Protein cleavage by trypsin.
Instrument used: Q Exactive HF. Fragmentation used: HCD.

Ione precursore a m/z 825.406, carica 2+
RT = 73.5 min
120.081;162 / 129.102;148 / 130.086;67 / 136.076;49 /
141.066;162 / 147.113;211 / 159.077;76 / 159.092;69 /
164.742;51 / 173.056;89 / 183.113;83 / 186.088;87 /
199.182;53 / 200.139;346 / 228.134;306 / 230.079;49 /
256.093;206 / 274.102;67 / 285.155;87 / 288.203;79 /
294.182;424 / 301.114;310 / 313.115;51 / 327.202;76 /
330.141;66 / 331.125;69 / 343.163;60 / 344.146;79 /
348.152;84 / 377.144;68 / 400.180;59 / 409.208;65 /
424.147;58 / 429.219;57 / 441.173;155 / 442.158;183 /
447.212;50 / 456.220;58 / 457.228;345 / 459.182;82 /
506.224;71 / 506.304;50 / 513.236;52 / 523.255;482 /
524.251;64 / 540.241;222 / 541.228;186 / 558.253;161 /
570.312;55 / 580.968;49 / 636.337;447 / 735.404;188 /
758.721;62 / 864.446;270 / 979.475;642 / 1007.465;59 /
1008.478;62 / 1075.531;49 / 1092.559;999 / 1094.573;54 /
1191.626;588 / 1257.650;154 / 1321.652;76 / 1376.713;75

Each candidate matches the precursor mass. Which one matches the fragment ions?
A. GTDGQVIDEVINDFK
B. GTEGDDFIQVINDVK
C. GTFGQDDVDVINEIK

The peptide is GTDGQVIDEVINDFK (A). Matching the b and y ions to the spectrum gives 16 for A, 2 for B and 2 for C.

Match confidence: very high
Interpreted peaks:
1092.559  y9
979.475  y8
1191.626  y10
523.255  y4
636.337  y5
294.182  y2
200.139  QV-CO internal
457.228  VIDE internal
301.114  DGQ internal
228.134  QV internal
864.446  y7
540.241  b6-H2O
147.113  y1
256.093  b3-H2O
735.404  y6
541.228  b6-NH3
442.158  b5-NH3
120.081  imm F
141.066  b2-H2O
558.253  b6
441.173  b5-H2O
129.102  y1-H2O
173.056  DG internal
285.155  GQV internal
186.088  GQ internal
459.182  b5
344.146  DEV internal
327.202  VIN internal
159.077  b2
1376.713  y12
506.224  y4-NH3
331.125  b4
377.144  NDF internal
130.086  y1-NH3
274.102  b3
409.208  y3
343.163  IND internal
400.180  DGQV internal
313.115  b4-H2O
230.079  ND internal
1075.531  y9-NH3